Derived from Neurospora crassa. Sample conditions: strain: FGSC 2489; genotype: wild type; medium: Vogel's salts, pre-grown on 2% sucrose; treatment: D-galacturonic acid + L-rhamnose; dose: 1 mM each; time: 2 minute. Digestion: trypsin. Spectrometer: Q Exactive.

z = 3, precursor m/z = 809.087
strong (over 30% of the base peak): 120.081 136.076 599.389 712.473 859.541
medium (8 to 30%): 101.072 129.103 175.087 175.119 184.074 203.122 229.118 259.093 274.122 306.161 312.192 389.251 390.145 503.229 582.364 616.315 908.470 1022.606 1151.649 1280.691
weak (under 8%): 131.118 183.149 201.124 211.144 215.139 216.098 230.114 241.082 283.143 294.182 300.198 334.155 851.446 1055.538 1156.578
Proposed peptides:
  IC[Carbamidomethyl]TQLSSQQVEEYFIPLTIR (firm, 99%)
Calculated mass: 2424.2359 Da
Explained intensity: 84%
Cleavages seen: 12 of 19
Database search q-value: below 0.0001
From protein: Protein phosphatase PP2A regulatory subunit A (NCU00488, A7UVV2)
Observed mass: 2424.239 Da
Order not fixed by the main ion series: T3-Q4, S6-V10, P16-L17, T18-I19
Peak assignments:
y1	175.119
y3	389.251
y5	599.389
y5^2	300.198
y6	712.473
y7	859.541
y8	1022.606
y9	1151.649
y10	1280.691
y19^2	1156.578
b2	274.122
b4	503.229
b5	616.315
y5-17	582.364
internal IP-28	183.149
internal LS	201.124
internal IP	211.144
internal LT	215.139
internal SQ	216.098
internal VE	229.118
internal TQ	230.114
internal EE-18	241.082
internal EE	259.093
internal PLT-18	294.182
internal PLT	312.192
internal C[Carbamidomethyl]TQ	390.145
immonium Q	101.072
immonium F	120.081
immonium Y	136.076